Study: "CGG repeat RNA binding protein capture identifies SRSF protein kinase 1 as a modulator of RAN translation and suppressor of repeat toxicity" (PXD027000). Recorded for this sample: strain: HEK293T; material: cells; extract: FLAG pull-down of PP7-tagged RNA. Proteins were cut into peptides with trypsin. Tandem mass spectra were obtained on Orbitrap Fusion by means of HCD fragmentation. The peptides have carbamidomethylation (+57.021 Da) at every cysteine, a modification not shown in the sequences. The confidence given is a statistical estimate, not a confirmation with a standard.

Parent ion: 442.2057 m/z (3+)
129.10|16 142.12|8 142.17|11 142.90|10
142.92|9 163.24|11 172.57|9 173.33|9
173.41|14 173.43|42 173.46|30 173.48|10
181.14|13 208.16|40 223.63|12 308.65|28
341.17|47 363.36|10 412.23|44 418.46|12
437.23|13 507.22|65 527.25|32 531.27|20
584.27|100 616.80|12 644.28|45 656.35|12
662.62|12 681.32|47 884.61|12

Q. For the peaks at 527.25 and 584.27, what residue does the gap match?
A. Gap 57.02: glycine (G), residue mass 57.02.

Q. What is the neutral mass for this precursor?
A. 1323.595 Da, obtained as 3 × (m/z − 1.00728).

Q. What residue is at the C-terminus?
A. R, that is, arginine.

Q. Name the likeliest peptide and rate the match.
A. DGR[+6.0201]GDHPGDSGSR[+6.0201]
Reliability: 99%
Other candidates: none close

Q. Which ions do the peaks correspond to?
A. 181.14 y1; 412.23 y4; 527.25 y5; 584.27 y6; 681.32 y7; 341.17 y7²⁺; 507.22 b5; 644.28 b6

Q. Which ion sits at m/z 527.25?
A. The signal at m/z 527.25 is annotated y5: the last 5 residues (DSGSR), charge 1+.

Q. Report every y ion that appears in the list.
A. y1, y4, y5, y6 and y7.